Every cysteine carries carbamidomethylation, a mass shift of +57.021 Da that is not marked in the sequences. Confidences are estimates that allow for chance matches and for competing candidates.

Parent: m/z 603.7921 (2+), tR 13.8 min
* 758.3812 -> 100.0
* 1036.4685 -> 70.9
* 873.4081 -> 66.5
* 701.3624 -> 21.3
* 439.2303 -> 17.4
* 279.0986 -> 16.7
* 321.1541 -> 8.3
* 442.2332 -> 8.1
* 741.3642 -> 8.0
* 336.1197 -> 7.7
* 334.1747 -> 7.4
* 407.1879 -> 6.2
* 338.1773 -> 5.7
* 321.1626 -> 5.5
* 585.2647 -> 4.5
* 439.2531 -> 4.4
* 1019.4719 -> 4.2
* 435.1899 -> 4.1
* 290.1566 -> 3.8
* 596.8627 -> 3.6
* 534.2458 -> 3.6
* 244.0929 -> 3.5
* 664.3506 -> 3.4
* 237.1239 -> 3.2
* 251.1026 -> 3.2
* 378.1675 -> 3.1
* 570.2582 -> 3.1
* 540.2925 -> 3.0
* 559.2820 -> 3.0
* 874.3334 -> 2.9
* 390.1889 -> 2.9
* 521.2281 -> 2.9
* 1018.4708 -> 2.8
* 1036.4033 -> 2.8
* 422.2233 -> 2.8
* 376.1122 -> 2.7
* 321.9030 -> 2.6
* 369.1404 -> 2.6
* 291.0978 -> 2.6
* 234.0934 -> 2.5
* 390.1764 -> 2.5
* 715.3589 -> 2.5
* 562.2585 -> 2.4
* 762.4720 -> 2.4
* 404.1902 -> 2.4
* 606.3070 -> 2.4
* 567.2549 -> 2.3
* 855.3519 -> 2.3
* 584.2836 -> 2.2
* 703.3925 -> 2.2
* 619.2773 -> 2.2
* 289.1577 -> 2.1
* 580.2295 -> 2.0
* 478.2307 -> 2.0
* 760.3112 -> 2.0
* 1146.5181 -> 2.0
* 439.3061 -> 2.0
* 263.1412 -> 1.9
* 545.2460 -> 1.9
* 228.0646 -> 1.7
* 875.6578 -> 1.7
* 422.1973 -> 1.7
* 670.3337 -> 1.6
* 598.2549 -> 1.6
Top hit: AVYDGVYTYR - 99%
Mods: none; Formula: C56H79N13O17; Theoretical neutral mass: 1205.5717 Da; Precursor mass error: -1.7 ppm; Bond coverage: 6 of 9; Protein: Lipoprotein (Amuc_0341, B2UMX4); Taxon: Akkermansia muciniphila; Observed mass: 1205.570 Da; Residues the ladder does not order: A1-V2, V6-Y7, Y9-R10
Peak identities: 758.3812 -> y6, 1036.4685 -> y8, 873.4081 -> y7, 701.3624 -> y5, 439.2303 -> y3, 279.0986 -> internal YD, 321.1541 -> y2-NH3, 741.3642 -> y6-NH3, 336.1197 -> internal YDG, 334.1747 -> b3, 338.1773 -> y2, 585.2647 -> y4-NH3, 435.1899 -> internal VYDG, 251.1026 -> internal YD-CO, 378.1675 -> internal VYD, 1018.4708 -> y8-H2O, 584.2836 -> y4-H2O, 422.1973 -> y3-NH3

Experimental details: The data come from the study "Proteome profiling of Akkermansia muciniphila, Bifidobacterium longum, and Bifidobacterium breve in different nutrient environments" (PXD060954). The biological source of the sample is Akkermansia muciniphila ATCC BAA-835. Sample details: strain: ATCC BAA-835; treatment: monoculture; medium: BHI base medium; material: cell pellet; time: 24 h. Digestion was done with trypsin. Instrument: timsTOF Pro.